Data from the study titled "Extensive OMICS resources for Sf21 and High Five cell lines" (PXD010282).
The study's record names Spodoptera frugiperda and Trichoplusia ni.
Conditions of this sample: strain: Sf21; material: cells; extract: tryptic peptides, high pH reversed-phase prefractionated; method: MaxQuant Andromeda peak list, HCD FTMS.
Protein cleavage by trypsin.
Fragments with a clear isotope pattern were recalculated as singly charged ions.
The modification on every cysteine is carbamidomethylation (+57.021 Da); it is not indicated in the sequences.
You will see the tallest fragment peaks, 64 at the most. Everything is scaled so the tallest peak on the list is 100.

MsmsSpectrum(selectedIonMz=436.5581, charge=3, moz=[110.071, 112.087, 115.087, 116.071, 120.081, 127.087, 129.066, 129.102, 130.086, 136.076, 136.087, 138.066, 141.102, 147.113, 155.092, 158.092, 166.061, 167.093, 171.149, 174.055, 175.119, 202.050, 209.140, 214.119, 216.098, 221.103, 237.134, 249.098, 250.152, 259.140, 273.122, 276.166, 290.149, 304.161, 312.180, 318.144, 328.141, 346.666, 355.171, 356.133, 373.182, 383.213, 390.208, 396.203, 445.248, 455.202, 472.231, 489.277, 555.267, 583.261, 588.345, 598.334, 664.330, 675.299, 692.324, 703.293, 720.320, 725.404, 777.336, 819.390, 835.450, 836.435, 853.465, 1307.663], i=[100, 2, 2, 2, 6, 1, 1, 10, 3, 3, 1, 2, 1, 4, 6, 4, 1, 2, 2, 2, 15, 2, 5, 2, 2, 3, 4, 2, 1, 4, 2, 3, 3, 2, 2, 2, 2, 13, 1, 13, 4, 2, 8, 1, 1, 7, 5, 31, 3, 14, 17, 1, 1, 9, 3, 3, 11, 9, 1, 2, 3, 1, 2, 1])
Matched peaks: H immonium at 110.071, R-NH3 immonium at 112.087, y1-NH3 at 158.092, y1 at 175.119, internal-HV-CO at 209.140, internal-VN at 214.119, internal-NT at 216.098, internal-HV at 237.134, y2-NH3 at 259.140, y2 at 276.166, internal-W[Dioxidation]V-CO at 290.149, internal-W[Dioxidation]V at 318.144, a2 at 328.141, b2 at 356.133, y3-NH3 at 373.182, y3 at 390.208, b3 at 455.202, y4 at 489.277, a4 at 555.267, b4 at 583.261, y5 at 588.345, a5 at 692.324, b5-NH3 at 703.293, b5 at 720.320, y6 at 725.404, b6 at 819.390, y7-H2O at 835.450, y7-NH3 at 836.435, y7 at 853.465, precursor at 1307.663
Best match: HW[Dioxidation]VQHVVNTR (confidence 0.90)
Elemental formula: C57H86N20O16
Theoretical neutral mass: 1306.6531 Da
Explained intensity: 74%
Bonds covered: 8 of 9
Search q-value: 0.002
Neutral mass: 1306.652 Da